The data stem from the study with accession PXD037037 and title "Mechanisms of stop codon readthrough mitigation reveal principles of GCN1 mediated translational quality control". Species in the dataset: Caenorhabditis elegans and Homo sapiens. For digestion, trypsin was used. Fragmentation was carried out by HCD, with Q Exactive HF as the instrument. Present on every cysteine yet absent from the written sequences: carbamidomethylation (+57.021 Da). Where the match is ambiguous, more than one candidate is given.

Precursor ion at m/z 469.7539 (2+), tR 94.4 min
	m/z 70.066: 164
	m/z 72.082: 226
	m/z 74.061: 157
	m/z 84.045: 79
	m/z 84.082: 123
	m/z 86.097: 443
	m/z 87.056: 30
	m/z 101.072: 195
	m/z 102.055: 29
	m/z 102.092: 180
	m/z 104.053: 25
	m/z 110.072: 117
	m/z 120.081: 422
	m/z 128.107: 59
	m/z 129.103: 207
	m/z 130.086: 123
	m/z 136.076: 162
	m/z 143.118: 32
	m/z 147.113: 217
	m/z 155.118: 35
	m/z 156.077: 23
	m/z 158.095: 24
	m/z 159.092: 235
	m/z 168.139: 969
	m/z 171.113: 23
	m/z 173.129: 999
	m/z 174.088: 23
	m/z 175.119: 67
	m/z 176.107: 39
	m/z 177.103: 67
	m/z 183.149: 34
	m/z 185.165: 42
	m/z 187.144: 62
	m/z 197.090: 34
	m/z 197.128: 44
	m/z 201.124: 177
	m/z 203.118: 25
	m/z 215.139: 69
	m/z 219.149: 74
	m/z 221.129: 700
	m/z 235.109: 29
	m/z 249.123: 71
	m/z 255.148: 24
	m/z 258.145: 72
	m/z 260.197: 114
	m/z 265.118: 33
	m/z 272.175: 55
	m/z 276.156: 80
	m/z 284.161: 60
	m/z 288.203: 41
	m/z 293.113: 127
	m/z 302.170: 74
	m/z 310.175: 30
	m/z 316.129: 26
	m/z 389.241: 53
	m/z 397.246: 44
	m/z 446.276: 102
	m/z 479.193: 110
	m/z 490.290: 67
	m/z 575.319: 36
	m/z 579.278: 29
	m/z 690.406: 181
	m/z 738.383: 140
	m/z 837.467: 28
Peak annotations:
* 173.13 = a2
* 86.10 = immonium L/I
* 159.09 = immonium W
* 72.08 = immonium V
* 147.11 = y1
* 129.10 = y1-H2O
* 201.12 = b2
* 136.08 = immonium Y
* 74.06 = a1
* 738.38 = y5
* 84.08 = immonium K-NH3
* 130.09 = y1-NH3
* 260.20 = y2
* 479.19 = internal-YEW
* 446.28 = y3
* 84.05 = immonium E-H2O
* 575.32 = y4
* 102.06 = immonium E
First choice: TVYEWLK
Assignment confidence: near certain, 99%
PTMs: none
Theoretical neutral mass: 937.4909 Da
Error: +2.5 ppm
Intensity explained: 44%
From protein: Serine aminopeptidase S33 domain-containing protein (abhd-12, Q965S2)
Position in protein: 171-177
Neutral mass: 937.493 Da
Probable second peptide in the scan: TFSLTLEK (2+), giving b2 249.12, y2 276.16, y3 389.24, y4 490.29, y6 690.41, y7 837.47